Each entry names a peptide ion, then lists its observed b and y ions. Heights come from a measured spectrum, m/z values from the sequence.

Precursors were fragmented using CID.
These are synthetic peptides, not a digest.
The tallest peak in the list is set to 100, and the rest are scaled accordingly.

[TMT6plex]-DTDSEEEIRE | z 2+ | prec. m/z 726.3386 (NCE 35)
Masse 345.197 Int. 4 (b1)
Masse 402.690 Int. 2 (y6^2)
Masse 417.246 Int. 12 (y3)
Masse 446.245 Int. 2 (b2)
Masse 546.288 Int. 9 (y4)
Masse 554.244 Int. 3 (y9^2)
Masse 561.272 Int. 31 (b3)
Masse 648.304 Int. 23 (b4)
Masse 652.812 Int. 100 (b9^2)
Masse 675.331 Int. 19 (y5)
Masse 777.346 Int. 6 (b5)
Masse 804.373 Int. 4 (y6)
Masse 891.405 Int. 15 (y7)
Masse 906.389 Int. 5 (b6)
Masse 1006.432 Int. 2 (y8)
Masse 1035.432 Int. 16 (b7)
Masse 1107.480 Int. 4 (y9)
Masse 1148.516 Int. 2 (b8)

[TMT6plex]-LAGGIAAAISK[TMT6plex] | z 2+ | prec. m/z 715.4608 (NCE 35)
Masse 343.254 Int. 61 (b1)
Masse 359.737 Int. 1 (y5^2)
Masse 376.276 Int. 55 (y1)
Masse 414.291 Int. 44 (b2)
Masse 451.797 Int. 4 (y7^2)
Masse 463.308 Int. 90 (y2)
Masse 471.313 Int. 23 (b3)
Masse 480.308 Int. 1 (y8^2)
Masse 508.819 Int. 2 (y9^2)
Masse 528.334 Int. 54 (b4)
Masse 544.337 Int. 7 (y10^2)
Masse 576.392 Int. 48 (y3)
Masse 641.418 Int. 100 (b5)
Masse 647.429 Int. 56 (y4)
Masse 718.466 Int. 2 (y5)
Masse 783.493 Int. 52 (b7)
Masse 789.503 Int. 88 (y6)
Masse 854.530 Int. 64 (b8)
Masse 902.587 Int. 37 (y7)
Masse 959.609 Int. 46 (y8)
Masse 967.614 Int. 42 (b9)
Masse 1016.630 Int. 52 (y9)
Masse 1054.646 Int. 15 (b10)
Masse 1087.667 Int. 59 (y10)

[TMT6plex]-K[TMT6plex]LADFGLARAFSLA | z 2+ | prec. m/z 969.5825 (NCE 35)
Masse 587.428 Int. 14 (b1)
Masse 602.379 Int. 5 (b7^2)
Masse 637.897 Int. 4 (b8^2)
Masse 664.378 Int. 2 (y6)
Masse 700.512 Int. 8 (b2)
Masse 715.948 Int. 10 (b9^2)
Masse 735.415 Int. 3 (y7)
Masse 751.466 Int. 3 (b10^2)
Masse 771.549 Int. 6 (b3)
Masse 825.001 Int. 5 (b11^2)
Masse 848.499 Int. 2 (y8)
Masse 868.517 Int. 9 (b12^2)
Masse 886.576 Int. 99 (b4)
Masse 905.520 Int. 5 (y9)
Masse 925.059 Int. 9 (b13^2)
Masse 1033.645 Int. 3 (b5)
Masse 1052.589 Int. 100 (y10)
Masse 1090.666 Int. 3 (b6)
Masse 1167.616 Int. 6 (y11)
Masse 1203.750 Int. 4 (b7)
Masse 1238.653 Int. 6 (y12)
Masse 1274.787 Int. 3 (b8)
Masse 1351.737 Int. 10 (y13)

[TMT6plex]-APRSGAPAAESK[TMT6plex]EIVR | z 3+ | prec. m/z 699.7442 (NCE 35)
Masse 277.684 Int. 2 (b3^2)
Masse 301.207 Int. 25 (b1)
Masse 385.230 Int. 2 (b6^2)
Masse 387.271 Int. 19 (y3)
Masse 398.260 Int. 2 (b2)
Masse 469.274 Int. 6 (b8^2)
Masse 480.806 Int. 68 (y6^2)
Masse 504.793 Int. 6 (b9^2)
Masse 516.314 Int. 4 (y4)
Masse 545.327 Int. 4 (y7^2)
Masse 554.361 Int. 6 (b3)
Masse 569.314 Int. 13 (b10^2)
Masse 580.845 Int. 9 (y8^2)
Masse 612.830 Int. 6 (b11^2)
Masse 641.393 Int. 40 (b4)
Masse 664.890 Int. 23 (y10^2)
Masse 728.920 Int. 8 (y12^2)
Masse 769.452 Int. 6 (b6)
Masse 772.436 Int. 19 (y13^2)
Masse 791.459 Int. 11 (b12^2)
Masse 855.981 Int. 100 (b13^2)
Masse 866.505 Int. 2 (b7)
Masse 873.572 Int. 6 (y5)
Masse 899.013 Int. 32 (y15^2)
Masse 912.523 Int. 53 (b14^2)
Masse 937.542 Int. 4 (b8)
Masse 960.604 Int. 8 (y6)
Masse 962.057 Int. 89 (b15^2)
Masse 1008.579 Int. 4 (b9)
Masse 1089.646 Int. 2 (y7)
Masse 1137.621 Int. 19 (b10)
Masse 1160.684 Int. 4 (y8)
Masse 1224.653 Int. 6 (b11)
Masse 1328.774 Int. 4 (y10)

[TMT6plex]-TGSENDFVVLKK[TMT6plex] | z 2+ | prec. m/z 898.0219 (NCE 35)
Masse 331.218 Int. 3 (b1)
Masse 376.276 Int. 100 (y1)
Masse 388.239 Int. 70 (b2)
Masse 475.271 Int. 2 (b3)
Masse 504.371 Int. 7 (y2)
Masse 539.347 Int. 3 (y7^2)
Masse 596.369 Int. 4 (y8^2)
Masse 604.314 Int. 99 (b4)
Masse 617.455 Int. 1 (y3)
Masse 660.890 Int. 3 (y9^2)
Masse 704.406 Int. 2 (y10^2)
Masse 710.388 Int. 14 (b11^2)
Masse 716.523 Int. 5 (y4)
Masse 718.357 Int. 13 (b5)
Masse 732.917 Int. 4 (y11^2)
Masse 815.592 Int. 3 (y5)
Masse 833.384 Int. 18 (b6)
Masse 962.660 Int. 3 (y6)
Masse 980.452 Int. 3 (b7)
Masse 1077.687 Int. 4 (y7)
Masse 1079.521 Int. 21 (b8)
Masse 1178.589 Int. 1 (b9)
Masse 1191.730 Int. 30 (y8)
Masse 1291.673 Int. 28 (b10)
Masse 1407.804 Int. 22 (y10)
Masse 1419.768 Int. 51 (b11)

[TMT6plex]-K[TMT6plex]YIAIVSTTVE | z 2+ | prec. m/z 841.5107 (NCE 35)
Masse 524.352 Int. 39 (b5^2)
Masse 536.256 Int. 3 (y5)
Masse 573.886 Int. 81 (b6^2)
Masse 587.428 Int. 10 (b1)
Masse 617.402 Int. 52 (b7^2)
Masse 635.325 Int. 6 (y6)
Masse 667.926 Int. 42 (b8^2)
Masse 718.450 Int. 65 (b9^2)
Masse 750.491 Int. 19 (b2)
Masse 767.984 Int. 100 (b10^2)
Masse 819.446 Int. 39 (y8)
Masse 863.576 Int. 10 (b3)
Masse 934.613 Int. 13 (b4)
Masse 1047.697 Int. 29 (b5)
Masse 1095.593 Int. 3 (y10)
Masse 1146.765 Int. 26 (b6)
Masse 1233.797 Int. 10 (b7)
Masse 1334.845 Int. 3 (b8)
Masse 1435.892 Int. 3 (b9)

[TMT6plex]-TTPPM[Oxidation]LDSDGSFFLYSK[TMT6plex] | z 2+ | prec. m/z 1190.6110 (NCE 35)
Masse 432.266 Int. 25 (b2)
Masse 463.308 Int. 8 (y2)
Masse 626.371 Int. 17 (y3)
Masse 739.455 Int. 8 (y4)
Masse 886.524 Int. 17 (y5)
Masse 974.982 Int. 67 (y15^2)
Masse 1001.518 Int. 50 (b7)
Masse 1025.506 Int. 8 (y16^2)
Masse 1177.646 Int. 100 (y8)
Masse 1203.576 Int. 33 (b9)
Masse 1379.704 Int. 92 (y10)
Masse 1494.698 Int. 17 (b12)
Masse 1754.851 Int. 8 (y13)
Masse 1948.956 Int. 33 (y15)

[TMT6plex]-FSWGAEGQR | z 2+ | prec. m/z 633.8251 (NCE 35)
Masse 360.199 Int. 40 (y3)
Masse 377.239 Int. 21 (b1)
Masse 402.193 Int. 3 (y7^2)
Masse 445.709 Int. 2 (y8^2)
Masse 464.271 Int. 16 (b2)
Masse 489.242 Int. 3 (y4)
Masse 560.279 Int. 5 (y5)
Masse 617.300 Int. 19 (y6)
Masse 650.350 Int. 10 (b3)
Masse 707.371 Int. 16 (b4)
Masse 778.409 Int. 29 (b5)
Masse 803.379 Int. 18 (y7)
Masse 890.411 Int. 42 (y8)
Masse 907.451 Int. 100 (b6)
Masse 964.473 Int. 13 (b7)
Masse 1092.531 Int. 47 (b8)

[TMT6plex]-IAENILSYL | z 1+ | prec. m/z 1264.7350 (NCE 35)
Masse 414.291 Int. 5 (b2)
Masse 543.334 Int. 17 (b3)
Masse 657.377 Int. 51 (b4)
Masse 770.461 Int. 75 (b5)
Masse 883.545 Int. 100 (b6)
Masse 970.577 Int. 74 (b7)
Masse 1133.640 Int. 28 (b8)

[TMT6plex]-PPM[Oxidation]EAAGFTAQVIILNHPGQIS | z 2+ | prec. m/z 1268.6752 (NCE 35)
Masse 501.267 Int. 26 (y5)
Masse 571.311 Int. 5 (b3)
Masse 638.326 Int. 10 (y6)
Masse 700.354 Int. 5 (b4)
Masse 752.369 Int. 13 (y7)
Masse 771.391 Int. 5 (b5)
Masse 842.428 Int. 15 (b6)
Masse 847.965 Int. 3 (y16^2)
Masse 865.453 Int. 18 (y8)
Masse 899.449 Int. 8 (b7)
Masse 978.537 Int. 21 (y9)
Masse 983.523 Int. 5 (y19^2)
Masse 1018.545 Int. 26 (b17^2)
Masse 1046.518 Int. 15 (b8)
Masse 1067.072 Int. 74 (b18^2)
Masse 1091.621 Int. 8 (y10)
Masse 1095.583 Int. 13 (b19^2)
Masse 1105.567 Int. 8 (y21^2)
Masse 1147.566 Int. 8 (b9)
Masse 1159.612 Int. 49 (b20^2)
Masse 1190.689 Int. 23 (y11)
Masse 1216.154 Int. 100 (b21^2)
Masse 1218.603 Int. 72 (b10)
Masse 1318.748 Int. 5 (y12)
Masse 1346.661 Int. 10 (b11)
Masse 1389.785 Int. 10 (y13)
Masse 1445.730 Int. 21 (b12)
Masse 1490.833 Int. 8 (y14)
Masse 1558.814 Int. 21 (b13)
Masse 1671.898 Int. 21 (b14)
Masse 1694.922 Int. 5 (y16)
Masse 1784.982 Int. 13 (b15)
Masse 1836.997 Int. 8 (y18)
Masse 1899.025 Int. 18 (b16)